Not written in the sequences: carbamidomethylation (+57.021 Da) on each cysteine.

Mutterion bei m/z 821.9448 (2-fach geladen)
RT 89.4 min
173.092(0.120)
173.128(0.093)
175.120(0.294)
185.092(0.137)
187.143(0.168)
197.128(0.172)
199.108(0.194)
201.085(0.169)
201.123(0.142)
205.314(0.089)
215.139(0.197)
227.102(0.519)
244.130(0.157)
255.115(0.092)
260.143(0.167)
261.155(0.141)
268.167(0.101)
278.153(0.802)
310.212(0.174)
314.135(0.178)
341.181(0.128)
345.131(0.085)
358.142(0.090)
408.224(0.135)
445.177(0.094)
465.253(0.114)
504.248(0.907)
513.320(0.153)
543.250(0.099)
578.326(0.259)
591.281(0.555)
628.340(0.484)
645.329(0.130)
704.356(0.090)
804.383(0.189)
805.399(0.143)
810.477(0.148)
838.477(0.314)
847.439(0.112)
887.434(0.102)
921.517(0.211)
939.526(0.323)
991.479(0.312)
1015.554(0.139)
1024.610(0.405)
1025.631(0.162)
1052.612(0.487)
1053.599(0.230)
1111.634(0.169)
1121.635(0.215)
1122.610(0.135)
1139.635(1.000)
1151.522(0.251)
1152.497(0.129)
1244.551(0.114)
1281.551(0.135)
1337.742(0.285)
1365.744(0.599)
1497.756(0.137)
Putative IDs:
1) SGVLRDPITISPEMK (99%)
Modified residues: none
Formula: C71H123N19O23S
Monoisotopic mass: 1641.8760 Da
Precursor mass error: -0.6 ppm
Backbone bonds with an ion: 8 of 14
Protein match: Inosine-5'-monophosphate dehydrogenase (guaB, Q1LND2)
Order not shown by the fragments: S1-V3, L4-R5, P7-I8, P12-E13, M14-K15
Fragment ions:
1139.635  b11
504.248  y4
278.153  y2
1365.744  b13
591.281  y5
227.102  PE internal
1052.612  b10
628.340  b6
1024.610  a10
939.526  b9
838.477  b8
1337.742  a13
1121.635  b11-H2O
921.517  b9-H2O
215.139  IT internal
199.108  PE-CO internal
314.135  SPE internal
197.128  IT-H2O internal
187.143  IT-CO internal
260.143  y2-H2O
244.130  b3
513.320  b5
810.477  a8
805.399  y7
201.123  IS internal
1015.554  y9
185.092  SP internal
1122.610  b11-NH3
445.177  SPEM internal
173.128  IS-CO internal
704.356  y6
358.142  PEM internal

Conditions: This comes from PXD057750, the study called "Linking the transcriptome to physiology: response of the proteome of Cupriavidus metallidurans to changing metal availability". Origin (species): Cupriavidus metallidurans CH34. Conditions of this sample: medium: Tris-buffered mineral salt medium with sodium gluconate. The protease here was trypsin. Mass spectrometer: Orbitrap Exploris 480. Fragmentation method: HCD.